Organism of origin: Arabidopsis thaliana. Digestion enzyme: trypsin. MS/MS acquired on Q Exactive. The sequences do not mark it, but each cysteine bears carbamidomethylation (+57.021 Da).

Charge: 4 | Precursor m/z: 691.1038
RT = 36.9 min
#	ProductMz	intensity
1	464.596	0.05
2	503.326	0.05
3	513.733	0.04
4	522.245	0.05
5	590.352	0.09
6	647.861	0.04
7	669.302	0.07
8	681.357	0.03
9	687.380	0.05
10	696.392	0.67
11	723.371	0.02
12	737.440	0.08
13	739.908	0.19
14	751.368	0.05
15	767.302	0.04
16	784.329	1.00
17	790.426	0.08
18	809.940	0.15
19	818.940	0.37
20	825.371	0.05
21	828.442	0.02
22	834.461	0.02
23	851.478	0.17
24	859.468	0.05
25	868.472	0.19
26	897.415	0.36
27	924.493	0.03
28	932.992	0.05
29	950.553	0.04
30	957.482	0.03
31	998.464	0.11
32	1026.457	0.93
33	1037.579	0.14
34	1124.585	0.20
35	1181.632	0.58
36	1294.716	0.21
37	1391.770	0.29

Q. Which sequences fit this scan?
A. RYDSFDIEVGTSPLGSSVNFSSLRK [99%]

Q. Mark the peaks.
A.
784.33: b6+
1026.46: b8+
696.39: y13++
1181.63: y11+
818.94: y16++
897.42: b7+
1391.77: y13+
1294.72: y12+
868.47: y17++
739.91: y14++
851.48: y7+
809.94: y16-H2O++
1037.58: y9+
998.46: a8+
737.44: y6+
790.43: y15++
669.30: b5+
687.38: y13-H2O++
859.47: y17-H2O++
932.99: y18++
464.60: y13+++
503.33: y4+
950.55: y8+
767.30: b6-NH3+
647.86: y12++
513.73: b8++
924.49: y18-NH3++
834.46: y7-NH3+

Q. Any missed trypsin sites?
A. Number missed: 2, directly after R1 and R24.

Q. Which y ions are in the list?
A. y4, y6, y7, y8, y9, y11, y12, y13, y14, y15, y16, y17 and y18.

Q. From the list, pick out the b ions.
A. b5, b6, b7 and b8.